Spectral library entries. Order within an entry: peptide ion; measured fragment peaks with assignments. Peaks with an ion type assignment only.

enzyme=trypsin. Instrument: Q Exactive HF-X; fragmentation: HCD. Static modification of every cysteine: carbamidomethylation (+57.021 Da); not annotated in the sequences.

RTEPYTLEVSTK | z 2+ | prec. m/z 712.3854
102.057 14 imm(E)
129.104 66 y1-H2O
130.088 42 y1-NH3
147.115 99 y1
230.153 14 y2-H2O
248.164 51 y2
335.197 73 y3
387.205 32 b3
422.227 17 b7-H2O 2+
434.269 46 y4
495.756 26 b8 2+
563.315 14 y5
703.379 58 precursor-H2O 2+
703.877 70 precursor-NH3 2+
748.371 21 b6
861.458 31 b7
990.503 100 b8
1037.570 19 y9
1061.577 16 a9
1089.565 47 b9
1176.603 29 b10
1277.654 19 b11
Conf.: 0.99

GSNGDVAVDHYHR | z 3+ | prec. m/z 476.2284
110.073 23 imm(H)
117.068 47 a2
127.052 18 b2-H2O
136.078 28 imm(Y)
145.063 44 b2
171.116 16 VA internal
172.075 19 NG internal
175.123 45 y1
272.129 18 GDV internal
287.104 24 NGD internal
306.657 20 y4 2+
312.182 18 y2
413.708 29 y6 2+
449.228 100 y7 2+
498.762 72 y8 2+
556.279 19 y9 2+
584.787 55 y10 2+
612.309 42 y4
633.298 30 y11-NH3 2+
641.811 17 y11 2+
642.316 18 y11 2+ M+1
727.341 65 y5
826.404 33 y6
897.450 27 y7
Conf.: 0.99